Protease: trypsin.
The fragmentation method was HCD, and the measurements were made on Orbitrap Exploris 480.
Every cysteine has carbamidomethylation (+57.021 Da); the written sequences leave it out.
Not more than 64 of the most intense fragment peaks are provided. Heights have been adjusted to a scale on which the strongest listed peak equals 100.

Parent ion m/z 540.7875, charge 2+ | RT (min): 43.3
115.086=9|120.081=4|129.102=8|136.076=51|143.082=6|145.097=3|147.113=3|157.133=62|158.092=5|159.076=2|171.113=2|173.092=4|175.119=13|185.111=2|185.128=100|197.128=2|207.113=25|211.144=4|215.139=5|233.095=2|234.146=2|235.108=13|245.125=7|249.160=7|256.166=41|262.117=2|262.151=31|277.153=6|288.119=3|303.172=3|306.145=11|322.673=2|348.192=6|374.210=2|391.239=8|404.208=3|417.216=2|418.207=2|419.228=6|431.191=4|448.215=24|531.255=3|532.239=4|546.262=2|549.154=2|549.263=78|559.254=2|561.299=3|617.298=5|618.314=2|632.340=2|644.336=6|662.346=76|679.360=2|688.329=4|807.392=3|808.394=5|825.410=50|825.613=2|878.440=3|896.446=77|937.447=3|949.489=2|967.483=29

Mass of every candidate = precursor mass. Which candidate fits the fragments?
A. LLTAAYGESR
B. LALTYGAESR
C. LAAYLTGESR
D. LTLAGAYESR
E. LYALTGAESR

Option: C; peptide: LAAYLTGESR. b and y ion matches: 5 for A, 5 for B, 11 for C, 4 for D and 5 for E.

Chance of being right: 99%
Annotation: 115.086 AA-CO internal | 136.076 immonium Y | 143.082 AA internal | 157.133 a2 | 158.092 y1-NH3 | 159.076 TG internal | 175.119 y1 | 185.128 b2 | 197.128 LT-H2O internal | 207.113 AY-CO internal | 215.139 LT internal | 235.108 AY internal | 245.125 y2-NH3 | 249.160 YL-CO internal | 256.166 b3 | 262.151 y2 | 277.153 YL internal | 288.119 TGE internal | 306.145 AAY internal | 322.673 y6-H2O^2+ | 348.192 AYL internal | 419.228 b4 | 431.191 y4-NH3 | 448.215 y4 | 531.255 y5-H2O | 532.239 y5-NH3 | 549.263 y5 | 644.336 y6-H2O | 662.346 y6 | 807.392 y7-H2O | 825.410 y7 | 878.440 y8-H2O | 896.446 y8 | 967.483 y9